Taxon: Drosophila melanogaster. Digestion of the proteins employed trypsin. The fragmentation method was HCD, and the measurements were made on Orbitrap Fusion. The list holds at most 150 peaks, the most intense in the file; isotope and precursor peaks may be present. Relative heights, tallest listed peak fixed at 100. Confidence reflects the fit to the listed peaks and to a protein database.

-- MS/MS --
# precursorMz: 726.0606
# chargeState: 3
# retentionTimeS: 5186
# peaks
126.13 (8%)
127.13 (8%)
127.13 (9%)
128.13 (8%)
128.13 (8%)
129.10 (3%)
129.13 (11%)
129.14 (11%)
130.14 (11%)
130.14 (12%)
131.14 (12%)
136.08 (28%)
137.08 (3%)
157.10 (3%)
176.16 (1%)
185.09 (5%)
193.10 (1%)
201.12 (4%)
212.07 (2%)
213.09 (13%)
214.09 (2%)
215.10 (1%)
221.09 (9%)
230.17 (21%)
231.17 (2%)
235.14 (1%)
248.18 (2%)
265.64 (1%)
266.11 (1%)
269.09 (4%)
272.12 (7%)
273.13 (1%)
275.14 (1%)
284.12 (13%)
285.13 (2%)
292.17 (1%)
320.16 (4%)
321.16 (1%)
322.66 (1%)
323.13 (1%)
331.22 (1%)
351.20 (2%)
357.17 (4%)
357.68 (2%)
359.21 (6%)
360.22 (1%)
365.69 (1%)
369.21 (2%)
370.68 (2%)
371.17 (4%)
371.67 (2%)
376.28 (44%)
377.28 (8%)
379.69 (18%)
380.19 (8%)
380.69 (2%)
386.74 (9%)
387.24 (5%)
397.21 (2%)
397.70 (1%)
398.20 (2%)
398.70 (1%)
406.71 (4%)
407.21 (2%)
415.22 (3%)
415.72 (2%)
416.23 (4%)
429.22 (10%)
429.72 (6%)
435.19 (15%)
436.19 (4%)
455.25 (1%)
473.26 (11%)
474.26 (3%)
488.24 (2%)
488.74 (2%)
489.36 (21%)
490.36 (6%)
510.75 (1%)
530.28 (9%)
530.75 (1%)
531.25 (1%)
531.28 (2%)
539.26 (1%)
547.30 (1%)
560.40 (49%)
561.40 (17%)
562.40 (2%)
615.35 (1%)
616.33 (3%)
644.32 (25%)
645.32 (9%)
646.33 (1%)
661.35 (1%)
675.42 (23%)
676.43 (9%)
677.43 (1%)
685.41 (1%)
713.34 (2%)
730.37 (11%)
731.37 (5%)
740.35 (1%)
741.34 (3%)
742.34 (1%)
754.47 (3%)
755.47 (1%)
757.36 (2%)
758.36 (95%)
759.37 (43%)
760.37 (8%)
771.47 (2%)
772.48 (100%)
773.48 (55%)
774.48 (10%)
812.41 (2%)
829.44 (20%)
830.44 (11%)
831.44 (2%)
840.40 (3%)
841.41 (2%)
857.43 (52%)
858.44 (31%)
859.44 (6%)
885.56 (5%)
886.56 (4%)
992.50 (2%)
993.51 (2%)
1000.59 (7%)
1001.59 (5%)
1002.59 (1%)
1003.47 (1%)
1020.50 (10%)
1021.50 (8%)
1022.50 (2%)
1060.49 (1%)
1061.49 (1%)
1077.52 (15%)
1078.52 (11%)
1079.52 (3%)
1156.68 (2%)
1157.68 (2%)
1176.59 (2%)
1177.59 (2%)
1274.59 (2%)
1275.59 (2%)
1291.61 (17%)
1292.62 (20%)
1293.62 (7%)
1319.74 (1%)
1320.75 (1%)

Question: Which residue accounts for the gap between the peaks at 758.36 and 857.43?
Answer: Observed 99.07, residue mass 99.07, matched to valine (V).

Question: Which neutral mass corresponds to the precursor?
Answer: Neutral mass = 3 × (m/z − 1.00728) = 2175.160 Da.

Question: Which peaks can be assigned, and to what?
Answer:
mz,ion
376.28,y_1
489.36,y_2
560.40,y_3
675.42,y_4
772.48,y_5
386.74,y_5(2+)
885.56,y_6
1000.59,y_7
1156.68,y_9
1319.74,y_10
359.21,b_1
416.23,b_2
473.26,b_3
530.28,b_4
644.32,b_5
758.36,b_6
857.43,b_7
1020.50,b_8
1077.52,b_9
1176.59,b_10
1291.61,b_11
754.47,y_5-H2O
455.25,b_3-H2O
740.35,b_6-H2O
741.34,b_6-NH3
840.40,b_7-NH3
1003.47,b_8-NH3
1060.49,b_9-NH3
1274.59,b_11-NH3
331.22,a_1
616.33,a_5
730.37,a_6
829.44,a_7
992.50,a_8
129.10,internal-GV-CO
157.10,internal-GV
185.09,internal-PD-CO
193.10,internal-YG-CO
213.09,internal-PD
215.10,internal-VD
221.09,internal-YG
272.12,internal-GVD
284.12,internal-PDA
320.16,internal-VYG
397.21,internal-IPDA
435.19,internal-YGVD
136.08,immonium Y
230.17,intact tag
126.13,reporter ion
127.13,reporter ion
127.13,reporter ion
128.13,reporter ion
128.13,reporter ion
129.13,reporter ion
129.14,reporter ion
130.14,reporter ion
130.14,reporter ion
131.14,reporter ion
137.08,immonium Y M+1
214.09,internal-PD M+1
231.17,intact tag M+1
273.13,internal-GVD M+1
285.13,internal-PDA M+1
321.16,internal-VYG M+1
360.22,b_1 M+1
377.28,y_1 M+1
387.24,y_5(2+) M+1
436.19,internal-YGVD M+1
474.26,b_3 M+1
490.36,y_2 M+1
531.28,b_4 M+1
561.40,y_3 M+1
562.40,y_3 M+2
645.32,b_5 M+1
646.33,b_5 M+2
676.43,y_4 M+1
677.43,y_4 M+2
731.37,a_6 M+1
742.34,b_6-NH3 M+1
755.47,y_5-H2O M+1
759.37,b_6 M+1
760.37,b_6 M+2
773.48,y_5 M+1
774.48,y_5 M+2
830.44,a_7 M+1
831.44,a_7 M+2
841.41,b_7-NH3 M+1
858.44,b_7 M+1
859.44,b_7 M+2
886.56,y_6 M+1
993.51,a_8 M+1
1001.59,y_7 M+1
1002.59,y_7 M+2
1021.50,b_8 M+1
1022.50,b_8 M+2
1061.49,b_9-NH3 M+1
1078.52,b_9 M+1
1079.52,b_9 M+2
1157.68,y_9 M+1
1177.59,b_10 M+1
1275.59,b_11-NH3 M+1
1292.62,b_11 M+1
1293.62,b_11 M+2
1320.75,y_10 M+1

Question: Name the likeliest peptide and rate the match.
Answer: (tmt)-EGGGNNVYGVDIPDALK(tmt)
Confidence: confident
Alternative assignments: none close

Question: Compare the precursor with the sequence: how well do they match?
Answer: Error in ppm: +1.0 (calculated m/z 726.0599).